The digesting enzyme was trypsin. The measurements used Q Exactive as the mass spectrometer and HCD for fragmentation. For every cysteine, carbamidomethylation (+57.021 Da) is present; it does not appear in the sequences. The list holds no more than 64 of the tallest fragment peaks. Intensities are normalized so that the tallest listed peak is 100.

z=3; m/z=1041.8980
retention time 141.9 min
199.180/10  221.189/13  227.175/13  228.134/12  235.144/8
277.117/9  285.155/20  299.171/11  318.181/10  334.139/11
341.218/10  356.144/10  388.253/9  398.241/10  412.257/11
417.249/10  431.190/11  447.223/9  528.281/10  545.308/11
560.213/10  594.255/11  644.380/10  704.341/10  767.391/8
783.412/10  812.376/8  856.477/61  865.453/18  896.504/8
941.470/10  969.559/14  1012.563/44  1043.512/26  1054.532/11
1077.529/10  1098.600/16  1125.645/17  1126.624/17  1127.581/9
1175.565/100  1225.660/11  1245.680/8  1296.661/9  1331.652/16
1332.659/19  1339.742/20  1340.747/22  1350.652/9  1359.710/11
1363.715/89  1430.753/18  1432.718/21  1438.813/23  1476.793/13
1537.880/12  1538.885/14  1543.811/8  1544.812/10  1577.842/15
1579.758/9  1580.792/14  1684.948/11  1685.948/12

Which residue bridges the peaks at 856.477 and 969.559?
The interval measures 113.082 and matches leucine or isoleucine (L/I), residue mass 113.084.

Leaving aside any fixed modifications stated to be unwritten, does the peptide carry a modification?
None.

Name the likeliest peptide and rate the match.
LLNALEELDDVQQVIANFEIPEEILQK
Assignment confidence: 90%
Next best: none

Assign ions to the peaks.
388.253 (y3); 856.477 (y7); 969.559 (y8); 1098.600 (y9); 1245.680 (y10); 1359.710 (y11); 1430.753 (y12); 1543.811 (y13); 227.175 (b2); 341.218 (b3); 412.257 (b4); 783.412 (b7); 896.504 (b8); 1580.792 (b14); 199.180 (a2); 299.171 (int. LNA); 356.144 (int. PEE); 398.241 (int. VIAN); 1544.812 (y13 iso1)

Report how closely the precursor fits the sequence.
We calculate m/z 1041.8868, so the error is +10.7 ppm.

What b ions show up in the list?
b2, b3, b4, b7, b8 and b14.

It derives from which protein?
Probable transcriptional regulatory protein aq_1575 (aq_1575, O67517), residues 221 to 247.

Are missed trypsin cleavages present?
No missed cleavages.